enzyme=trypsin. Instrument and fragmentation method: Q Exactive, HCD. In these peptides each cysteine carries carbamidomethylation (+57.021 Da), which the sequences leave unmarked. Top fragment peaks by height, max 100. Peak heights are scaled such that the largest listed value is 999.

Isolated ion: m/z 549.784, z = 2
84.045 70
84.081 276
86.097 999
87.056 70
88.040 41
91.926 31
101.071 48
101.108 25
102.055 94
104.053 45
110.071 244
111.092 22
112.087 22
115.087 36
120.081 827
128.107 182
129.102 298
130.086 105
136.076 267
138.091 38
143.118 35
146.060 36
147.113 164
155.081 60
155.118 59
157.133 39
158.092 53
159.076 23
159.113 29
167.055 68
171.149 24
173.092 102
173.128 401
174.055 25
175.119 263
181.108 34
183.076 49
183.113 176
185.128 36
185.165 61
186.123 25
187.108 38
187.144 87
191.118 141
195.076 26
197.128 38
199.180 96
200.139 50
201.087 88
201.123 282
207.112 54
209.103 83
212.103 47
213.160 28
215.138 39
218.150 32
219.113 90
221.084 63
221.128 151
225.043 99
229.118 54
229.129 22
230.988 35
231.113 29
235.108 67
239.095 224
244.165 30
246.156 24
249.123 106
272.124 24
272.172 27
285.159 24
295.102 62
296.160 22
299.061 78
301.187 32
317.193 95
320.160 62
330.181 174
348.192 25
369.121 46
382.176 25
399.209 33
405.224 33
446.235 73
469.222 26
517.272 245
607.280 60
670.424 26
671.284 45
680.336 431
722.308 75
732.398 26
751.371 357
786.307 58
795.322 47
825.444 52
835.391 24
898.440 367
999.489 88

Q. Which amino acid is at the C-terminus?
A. The residue is arginine (R).

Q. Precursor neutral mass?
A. 1097.553 Da [(m/z − 1.00728) × 2].

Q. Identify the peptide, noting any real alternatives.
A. VTFAYAEAAR
Assignment confidence: confident
Other candidates: none in contention

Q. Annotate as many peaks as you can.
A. {"E-H2O immonium": 84.05, "E immonium": 102.06, "R-NH3 immonium": 112.09, "F immonium": 120.08, "Y immonium": 136.08, "y1-NH3": 158.09, "internal AE-CO": 173.09, "a2": 173.13, "y1": 175.12, "internal AE-H2O": 183.08, "b2-H2O": 183.11, "internal FA-CO": 191.12, "internal AE": 201.09, "b2": 201.12, "internal AY-CO": 207.11, "internal FA": 219.11, "internal TF-CO": 221.13, "y2-NH3": 229.13, "internal TF-H2O": 231.11, "internal AY": 235.11, "y2": 246.16, "internal TF": 249.12, "internal AEA": 272.12, "y3": 317.19, "internal TFA": 320.16, "b3-H2O": 330.18, "b3": 348.19, "internal FAY": 382.18, "y4": 446.24, "y5": 517.27, "y6": 680.34, "y7": 751.37, "b8-H2O": 835.39, "y8": 898.44, "y9": 999.49}

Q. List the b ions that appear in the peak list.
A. b2 and b3.

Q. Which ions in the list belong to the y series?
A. y1, y2, y3, y4, y5, y6, y7, y8 and y9.

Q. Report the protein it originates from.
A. Proline dehydrogenase, beta subunit (COPRO5265_1206, B5Y9R7, Coprothermobacter proteolyticus), residues 154 to 163.

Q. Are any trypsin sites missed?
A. Zero.